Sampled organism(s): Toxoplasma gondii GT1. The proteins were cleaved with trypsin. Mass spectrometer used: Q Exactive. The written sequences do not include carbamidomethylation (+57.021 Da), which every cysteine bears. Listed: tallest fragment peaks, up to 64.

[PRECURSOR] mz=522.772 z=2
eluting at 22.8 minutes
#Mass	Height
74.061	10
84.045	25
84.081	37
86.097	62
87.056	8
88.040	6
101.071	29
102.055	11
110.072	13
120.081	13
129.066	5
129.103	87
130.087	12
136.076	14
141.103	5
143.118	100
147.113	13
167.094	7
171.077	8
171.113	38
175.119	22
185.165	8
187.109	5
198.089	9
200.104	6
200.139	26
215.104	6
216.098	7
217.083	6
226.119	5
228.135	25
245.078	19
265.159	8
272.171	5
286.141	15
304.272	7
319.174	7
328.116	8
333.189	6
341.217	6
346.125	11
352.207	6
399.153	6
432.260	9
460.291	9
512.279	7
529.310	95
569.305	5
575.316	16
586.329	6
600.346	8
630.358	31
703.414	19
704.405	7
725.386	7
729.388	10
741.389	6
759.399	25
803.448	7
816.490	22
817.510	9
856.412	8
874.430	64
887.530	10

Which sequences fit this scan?
AVDETPLSGR
Match probability: 0.99

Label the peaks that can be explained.
74.061 -> imm. T; 84.045 -> imm. E-H2O; 86.097 -> imm. L/I; 88.040 -> imm. D; 102.055 -> imm. E; 143.118 -> a2; 171.113 -> b2; 175.119 -> y1; 187.109 -> VD-CO internal; 215.104 -> VD internal; 217.083 -> DE-CO internal; 245.078 -> DE internal; 265.159 -> y5++; 286.141 -> b3; 319.174 -> y3; 328.116 -> DET-H2O internal; 346.125 -> DET internal; 432.260 -> y4; 512.279 -> y5-NH3; 529.310 -> y5; 630.358 -> y6; 741.389 -> y7-H2O; 759.399 -> y7; 856.412 -> y8-H2O; 874.430 -> y8

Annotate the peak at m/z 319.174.
Ion: y3. m/z: 319.174. Corresponds to the last 3 residues (SGR), charge 1+.

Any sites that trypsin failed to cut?
None present.

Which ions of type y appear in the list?
y1, y3, y4, y5, y6, y7 and y8.

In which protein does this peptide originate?
VOC domain-containing protein (TGGT1_205130, S7UUX9), residues 4271 to 4280.